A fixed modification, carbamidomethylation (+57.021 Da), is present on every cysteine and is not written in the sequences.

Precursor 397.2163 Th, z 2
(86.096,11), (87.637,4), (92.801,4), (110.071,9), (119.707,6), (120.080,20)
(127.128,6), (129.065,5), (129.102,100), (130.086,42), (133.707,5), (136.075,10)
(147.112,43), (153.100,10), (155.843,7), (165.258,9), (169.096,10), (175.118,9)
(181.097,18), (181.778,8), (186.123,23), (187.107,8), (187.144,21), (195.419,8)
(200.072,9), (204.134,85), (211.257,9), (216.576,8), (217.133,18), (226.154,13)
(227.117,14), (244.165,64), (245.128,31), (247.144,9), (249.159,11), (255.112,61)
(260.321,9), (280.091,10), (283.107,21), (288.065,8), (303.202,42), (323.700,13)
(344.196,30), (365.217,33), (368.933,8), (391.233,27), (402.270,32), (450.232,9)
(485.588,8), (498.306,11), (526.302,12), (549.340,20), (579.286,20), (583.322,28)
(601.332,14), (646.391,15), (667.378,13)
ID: M(ox)PFVVGK [0.99]
Chemical formula: C37H60N8O9S
Monoisotopic mass: 792.4204 Da
Error: -3.0 ppm
Intensity explained: 51%
Bond coverage: 6 of 6
From protein: Zinc metalloprotease (Fjoh_1159, A5FKS9)
Organism: Flavobacterium johnsoniae
Peak labels: 120.08 [immonium F]; 129.10 [y1-H2O]; 130.09 [y1-NH3]; 147.11 [y1]; 181.10 [b2-CH4SO]; 186.12 [y2-H2O]; 187.11 [y2-NH3]; 204.13 [y2]; 303.20 [y3]; 323.70 [y6²⁺]; 344.20 [int(PFV)]; 365.22 [p-CH4SO²⁺]; 402.27 [y4]; 526.30 [b5-CH4SO]; 549.34 [y5]; 583.32 [b6-CH4SO]; 646.39 [y6]

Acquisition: Source organism: Flavobacterium johnsoniae UW101. Experimental condition: strain: UW101; extract: SDS-PAGE gel bands, trypsin digest. Cleaved with trypsin. For these measurements the instrument was Orbitrap Fusion Lumos.